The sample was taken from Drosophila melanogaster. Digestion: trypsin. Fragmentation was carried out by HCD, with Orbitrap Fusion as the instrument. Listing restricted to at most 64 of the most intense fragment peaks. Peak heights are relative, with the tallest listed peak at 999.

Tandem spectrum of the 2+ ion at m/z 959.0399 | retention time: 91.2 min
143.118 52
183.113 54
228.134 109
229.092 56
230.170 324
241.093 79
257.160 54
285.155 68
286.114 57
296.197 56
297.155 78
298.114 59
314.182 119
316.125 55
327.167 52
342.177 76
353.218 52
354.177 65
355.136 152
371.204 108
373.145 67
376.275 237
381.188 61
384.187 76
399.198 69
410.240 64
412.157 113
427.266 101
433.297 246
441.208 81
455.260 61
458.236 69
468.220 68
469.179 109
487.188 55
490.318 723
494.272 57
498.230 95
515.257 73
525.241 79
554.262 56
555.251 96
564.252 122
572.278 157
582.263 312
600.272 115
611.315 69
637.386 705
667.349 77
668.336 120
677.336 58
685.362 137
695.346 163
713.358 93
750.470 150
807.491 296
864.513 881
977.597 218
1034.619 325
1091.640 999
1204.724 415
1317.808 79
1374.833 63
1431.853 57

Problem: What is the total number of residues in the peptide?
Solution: A total of 21 residues.

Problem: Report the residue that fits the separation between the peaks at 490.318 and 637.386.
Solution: A residue mass of 147.068, that of phenylalanine (F), matches the observed gap of 147.068.

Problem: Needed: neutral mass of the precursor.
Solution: 1916.065 Da, obtained as 2 × (m/z − 1.00728).

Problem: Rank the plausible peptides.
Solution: {"IGGSGGGGGLLGGLGGLFGGK[TMT6plex]": "99%"}

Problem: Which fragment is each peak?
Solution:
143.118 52 a2
183.113 54 unassigned
228.134 109 b3
229.092 56 GGGG internal
230.170 324 whole tag
241.093 79 unassigned
257.160 54 unassigned
285.155 68 GGGL internal
286.114 57 unassigned
296.197 56 unassigned
297.155 78 b4-H2O
298.114 59 unassigned
314.182 119 unassigned
316.125 55 unassigned
327.167 52 unassigned
342.177 76 unassigned
353.218 52 unassigned
354.177 65 b5-H2O
355.136 152 unassigned
371.204 108 unassigned
373.145 67 unassigned
376.275 237 y1
381.188 61 unassigned
384.187 76 unassigned
399.198 69 unassigned
410.240 64 unassigned
412.157 113 unassigned
427.266 101 unassigned
433.297 246 y2
441.208 81 unassigned
455.260 61 unassigned
458.236 69 unassigned
468.220 68 b7-H2O
469.179 109 unassigned
487.188 55 unassigned
490.318 723 y3
494.272 57 unassigned
498.230 95 unassigned
515.257 73 unassigned
525.241 79 b8-H2O
554.262 56 unassigned
555.251 96 unassigned
564.252 122 unassigned
572.278 157 a9
582.263 312 b9-H2O
600.272 115 b9
611.315 69 unassigned
637.386 705 y4
667.349 77 unassigned
668.336 120 unassigned
677.336 58 unassigned
685.362 137 a10
695.346 163 b10-H2O
713.358 93 b10
750.470 150 y5
807.491 296 y6
864.513 881 y7
977.597 218 y8
1034.619 325 y9
1091.640 999 y10
1204.724 415 y11
1317.808 79 y12
1374.833 63 y13
1431.853 57 y14

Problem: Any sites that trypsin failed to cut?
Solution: Zero missed sites.

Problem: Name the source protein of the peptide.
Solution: LD17368p (Osi6, Q9XZ15), residues 236 to 256.